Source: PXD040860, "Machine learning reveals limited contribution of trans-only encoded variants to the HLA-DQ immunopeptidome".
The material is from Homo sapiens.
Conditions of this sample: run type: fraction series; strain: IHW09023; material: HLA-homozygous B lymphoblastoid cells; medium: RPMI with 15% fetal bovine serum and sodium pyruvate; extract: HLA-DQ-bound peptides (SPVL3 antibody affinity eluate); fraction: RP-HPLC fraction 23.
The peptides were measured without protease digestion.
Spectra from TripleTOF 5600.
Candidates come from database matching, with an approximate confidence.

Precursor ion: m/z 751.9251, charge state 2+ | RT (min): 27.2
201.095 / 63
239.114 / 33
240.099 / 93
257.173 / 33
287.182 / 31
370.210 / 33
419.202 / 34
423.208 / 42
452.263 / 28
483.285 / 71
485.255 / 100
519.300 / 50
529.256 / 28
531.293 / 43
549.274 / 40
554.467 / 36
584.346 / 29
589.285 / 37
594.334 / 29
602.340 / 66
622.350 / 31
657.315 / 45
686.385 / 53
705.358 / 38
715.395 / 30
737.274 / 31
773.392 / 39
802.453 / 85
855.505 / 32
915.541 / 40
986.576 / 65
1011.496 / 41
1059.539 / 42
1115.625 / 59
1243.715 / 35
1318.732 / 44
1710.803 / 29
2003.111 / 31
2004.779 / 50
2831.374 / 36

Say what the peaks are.
| m/z | ion |
|---|---|
| 1318.73 | y12 |
| 602.34 | b6 |
| 802.45 | b8 +LS |
| 915.54 | b9 +L |
| 986.58 | b10 +A |
| 1115.63 | b11 +E |
| 1243.72 | b12 +Q |
| 622.35 | b12^2 |
| 686.39 | b13^2 +Q |
| 370.21 | y3-H2O |
| 584.35 | b6-H2O |

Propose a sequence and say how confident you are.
{"IATGKMLSLAEQQL": "99%"}

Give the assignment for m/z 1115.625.
m/z 1115.625 is due to b11, that is, the first 11 residues (IATGKMLSLAE), charge 1+.

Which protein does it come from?
Pro-cathepsin H (CTSH, P09668), residues 156 to 169.